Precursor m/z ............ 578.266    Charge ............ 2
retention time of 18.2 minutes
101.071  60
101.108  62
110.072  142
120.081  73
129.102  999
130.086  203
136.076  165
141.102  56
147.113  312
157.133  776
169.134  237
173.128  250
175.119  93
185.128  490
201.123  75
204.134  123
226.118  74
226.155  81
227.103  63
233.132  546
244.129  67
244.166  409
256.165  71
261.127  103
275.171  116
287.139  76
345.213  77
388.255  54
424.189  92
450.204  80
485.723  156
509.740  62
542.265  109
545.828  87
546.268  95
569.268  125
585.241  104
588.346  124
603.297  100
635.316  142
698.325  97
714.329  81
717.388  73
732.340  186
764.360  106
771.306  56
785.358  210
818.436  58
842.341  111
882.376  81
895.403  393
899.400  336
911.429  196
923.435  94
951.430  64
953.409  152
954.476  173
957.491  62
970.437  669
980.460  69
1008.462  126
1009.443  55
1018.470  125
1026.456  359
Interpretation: M[+15.9949]LYEEETPK
Probability: 99%
Alternatives: none in contention
Mods: oxidation on M1
Molecular formula: C50H78N10O19S
Bonds covered: 6 of 8
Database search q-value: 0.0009
From protein: Protein phosphatase 1 regulatory subunit 12B (PPP1R12B, O60237)
Residues: 338-346
Organism: Homo sapiens
Order not shown by the fragments: M1-L2
What each peak is: immonium K 101.108, y1-H2O 129.102, y1-NH3 130.086, immonium Y 136.076, y1 147.113, y2-H2O 226.155, a2 233.132, y2 244.166, b2 261.127, y3 345.213, b3 424.189, prec-CH4SO²⁺ 546.268, y5 603.297, y6-H2O 714.329, y6 732.340, y7 895.403
Apparently also in the isolation window: KDFESC[+57.0215]LGAK/2 at m/z 577.78, with b2 244.129, y3 275.171, y4 388.255, y6 635.316, y7 764.360, y8 911.429, y9 1026.456

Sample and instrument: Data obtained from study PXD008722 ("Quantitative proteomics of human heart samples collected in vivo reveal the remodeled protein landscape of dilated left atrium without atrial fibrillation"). The sample analysed here came from Homo sapiens. Sample details: material: right atrium biopsy; clinical group: mitral valve regurgitation; fraction: 10. The proteins underwent trypsin digestion. Measured on Q Exactive (HCD).